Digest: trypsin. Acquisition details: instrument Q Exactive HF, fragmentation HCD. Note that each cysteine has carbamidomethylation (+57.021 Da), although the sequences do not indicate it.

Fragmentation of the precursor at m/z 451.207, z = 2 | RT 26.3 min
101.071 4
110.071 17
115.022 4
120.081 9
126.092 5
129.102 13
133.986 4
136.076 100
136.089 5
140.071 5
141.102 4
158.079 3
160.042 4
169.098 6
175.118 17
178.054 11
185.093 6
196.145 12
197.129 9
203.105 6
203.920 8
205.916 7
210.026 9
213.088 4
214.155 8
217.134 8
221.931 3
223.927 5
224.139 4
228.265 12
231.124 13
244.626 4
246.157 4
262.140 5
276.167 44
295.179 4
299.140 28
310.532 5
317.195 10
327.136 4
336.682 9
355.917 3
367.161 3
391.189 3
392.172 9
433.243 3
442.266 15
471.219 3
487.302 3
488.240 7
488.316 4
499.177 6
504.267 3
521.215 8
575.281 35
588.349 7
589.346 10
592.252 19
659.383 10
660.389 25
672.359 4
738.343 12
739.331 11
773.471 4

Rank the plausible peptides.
{"YYSPDTR": 0.99}

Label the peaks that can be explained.
136.076 = Y immonium; 175.118 = y1; 244.626 = y4(2+); 276.167 = y2; 299.140 = a2; 327.136 = b2; 391.189 = y3; 471.219 = y4-17; 488.240 = y4; 575.281 = y5; 738.343 = y6

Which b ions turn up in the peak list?
b2.

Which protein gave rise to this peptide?
TEP1-F (LOC112452251, A0A6J1PF14, Temnothorax curvispinosus), residues 367 to 373 (shared; other genes: 1).